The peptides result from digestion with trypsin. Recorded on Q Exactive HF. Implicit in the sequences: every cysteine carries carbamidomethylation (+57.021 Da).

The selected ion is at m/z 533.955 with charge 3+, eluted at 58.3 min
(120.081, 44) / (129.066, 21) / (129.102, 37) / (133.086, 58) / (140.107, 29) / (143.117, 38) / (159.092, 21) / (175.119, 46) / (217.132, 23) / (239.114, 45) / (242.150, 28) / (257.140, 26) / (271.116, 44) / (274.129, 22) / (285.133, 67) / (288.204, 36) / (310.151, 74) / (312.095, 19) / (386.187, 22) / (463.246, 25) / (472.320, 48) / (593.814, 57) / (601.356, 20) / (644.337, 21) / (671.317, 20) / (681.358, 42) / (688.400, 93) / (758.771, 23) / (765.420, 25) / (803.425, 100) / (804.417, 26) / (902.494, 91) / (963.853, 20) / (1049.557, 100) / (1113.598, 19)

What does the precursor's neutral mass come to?
1598.843 Da, found by subtracting 1.00728 from the m/z and multiplying the difference by 3.

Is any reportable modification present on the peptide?
Yes. To report: propionylation on K12.

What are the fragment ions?
120.08 = immonium F, 129.07 = b2, 175.12 = y1, 239.11 = int. TH, 242.15 = b3, 257.14 = int. HF-CO, 285.13 = int. HF, 288.20 = y2, 310.15 = int. ATH, 472.32 = y3, 593.81 = y9^2+, 644.34 = y10^2+, 688.40 = y5, 803.43 = y6, 902.49 = y7, 1049.56 = y8

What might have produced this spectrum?
AGIATHFVDSEK[+56.0262]LR, high

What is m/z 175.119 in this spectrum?
The ion at m/z 175.119 is y1, corresponding to the last residue (R), charge 1+.

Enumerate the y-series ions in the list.
y1, y2, y3, y5, y6, y7, y8, y9 and y10.